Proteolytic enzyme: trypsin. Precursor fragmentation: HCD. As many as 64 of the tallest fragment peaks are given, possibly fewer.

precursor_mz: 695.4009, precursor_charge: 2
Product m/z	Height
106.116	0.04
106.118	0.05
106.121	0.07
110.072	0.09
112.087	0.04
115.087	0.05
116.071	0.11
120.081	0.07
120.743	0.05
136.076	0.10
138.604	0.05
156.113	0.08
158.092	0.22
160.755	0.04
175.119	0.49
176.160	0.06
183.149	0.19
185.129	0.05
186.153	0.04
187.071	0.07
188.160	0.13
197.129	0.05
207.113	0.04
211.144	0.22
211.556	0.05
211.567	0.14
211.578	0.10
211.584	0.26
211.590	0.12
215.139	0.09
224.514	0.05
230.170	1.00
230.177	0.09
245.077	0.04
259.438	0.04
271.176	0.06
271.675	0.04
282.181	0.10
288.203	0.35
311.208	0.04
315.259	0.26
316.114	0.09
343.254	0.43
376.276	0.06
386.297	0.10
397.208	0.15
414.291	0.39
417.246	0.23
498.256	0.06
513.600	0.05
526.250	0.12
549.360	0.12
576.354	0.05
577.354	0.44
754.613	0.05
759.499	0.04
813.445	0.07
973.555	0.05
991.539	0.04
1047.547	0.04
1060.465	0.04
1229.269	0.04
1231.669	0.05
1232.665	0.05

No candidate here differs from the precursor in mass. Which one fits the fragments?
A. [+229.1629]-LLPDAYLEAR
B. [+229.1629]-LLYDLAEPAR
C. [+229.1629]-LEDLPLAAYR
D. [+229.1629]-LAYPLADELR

[+229.1629]-LAYPLADELR, candidate D. Matching the b and y ions to the spectrum gives 3 for A, 3 for B, 3 for C and 9 for D.

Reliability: confident
Fragment matches:
immonium R-NH3: 112.087
immonium Y: 136.076
y(1)-NH3: 158.092
y(1): 175.119
internal PL-CO: 183.149
internal LA: 185.129
internal AD: 187.071
internal PL: 211.144
intact tag: 230.170
internal DE: 245.077
y(2)-NH3: 271.176
internal PLA: 282.181
y(2): 288.203
a(1): 315.259
internal ADE: 316.114
b(1): 343.254
a(2): 386.297
internal PLAD: 397.208
b(2): 414.291
y(3): 417.246
internal PLADE: 526.250
a(3): 549.360
b(3): 577.354
y(7): 813.445
b(7): 973.555
y(9): 1047.547